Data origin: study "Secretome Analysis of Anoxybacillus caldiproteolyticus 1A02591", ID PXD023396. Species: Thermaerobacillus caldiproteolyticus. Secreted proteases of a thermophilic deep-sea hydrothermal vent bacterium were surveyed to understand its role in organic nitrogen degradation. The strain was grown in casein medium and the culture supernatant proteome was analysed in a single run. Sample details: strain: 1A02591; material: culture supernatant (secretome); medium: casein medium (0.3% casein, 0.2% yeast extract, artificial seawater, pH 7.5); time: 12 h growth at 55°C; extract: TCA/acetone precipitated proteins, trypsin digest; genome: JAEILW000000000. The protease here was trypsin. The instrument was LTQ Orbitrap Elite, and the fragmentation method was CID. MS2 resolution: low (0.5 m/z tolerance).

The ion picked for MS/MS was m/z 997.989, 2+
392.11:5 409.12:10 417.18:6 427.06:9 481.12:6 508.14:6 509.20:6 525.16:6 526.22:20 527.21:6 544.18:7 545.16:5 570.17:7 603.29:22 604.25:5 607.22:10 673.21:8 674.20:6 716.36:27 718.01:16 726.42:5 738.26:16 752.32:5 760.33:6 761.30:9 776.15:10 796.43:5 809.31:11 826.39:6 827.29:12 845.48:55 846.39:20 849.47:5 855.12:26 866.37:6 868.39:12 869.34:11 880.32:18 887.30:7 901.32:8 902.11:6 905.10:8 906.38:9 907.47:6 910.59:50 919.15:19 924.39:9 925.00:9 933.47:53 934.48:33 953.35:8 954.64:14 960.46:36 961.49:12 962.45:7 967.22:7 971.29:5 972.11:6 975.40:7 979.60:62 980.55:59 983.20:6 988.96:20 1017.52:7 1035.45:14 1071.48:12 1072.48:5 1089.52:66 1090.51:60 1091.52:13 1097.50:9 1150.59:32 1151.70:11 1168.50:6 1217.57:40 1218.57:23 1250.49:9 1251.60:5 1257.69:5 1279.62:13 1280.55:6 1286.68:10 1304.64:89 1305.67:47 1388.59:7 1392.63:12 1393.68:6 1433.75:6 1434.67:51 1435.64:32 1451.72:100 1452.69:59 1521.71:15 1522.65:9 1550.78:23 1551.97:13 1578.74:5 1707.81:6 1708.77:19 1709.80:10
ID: SAQGTVFSKEDELGEEIR
P(correct): 99%
Close rivals: none
Molecular formula: C84H135N23O33
Calculated mass: 1993.9593 Da
Intensity explained: 60%
Backbone bonds with an ion: 15 of 17
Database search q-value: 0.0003
Protein match: Uroporphyrinogen-III synthase (HNR31_002728, A0A7W0C0U9)
Protein positions: 32-49
Measured neutral mass: 1993.963 Da
Order taken from the database: G14-E15, I17-R18
What each peak is: 603.29 = y5 | 716.36 = y6 | 845.48 = y7 | 960.46 = y8 | 1089.52 = y9 | 1217.57 = y10 | 1304.64 = y11 | 1451.72 = y12 | 726.42 = y12^2 | 1550.78 = y13 | 776.15 = y13^2 | 826.39 = y14^2 | 1708.77 = y15 | 855.12 = y15^2 | 919.15 = y16^2 | 954.64 = y17^2 | 544.18 = b6 | 906.38 = b9 | 1035.45 = b10 | 1150.59 = b11 | 1279.62 = b12 | 1392.63 = b13 | 1578.74 = b15 | 1707.81 = b16 | 1071.48 = y9-H2O | 1286.68 = y11-H2O | 1433.75 = y12-H2O | 1434.67 = y12-NH3 | 526.22 = b6-H2O | 673.21 = b7-H2O | 760.33 = b8-H2O | 761.30 = b8-NH3 | 1017.52 = b10-H2O | 988.96 = precursor-H2O^2 | 604.25 = y5 iso1 | 846.39 = y7 iso1 | 907.47 = b9 iso1 | 961.49 = y8 iso1 | 1151.70 = b11 iso1 | 1218.57 = y10 iso1 | 1280.55 = b12 iso1 | 1305.67 = y11 iso1 | 1393.68 = b13 iso1 | 1435.64 = y12-NH3 iso1 | 1452.69 = y12 iso1 | 1551.97 = y13 iso1 | 1709.80 = y15 iso1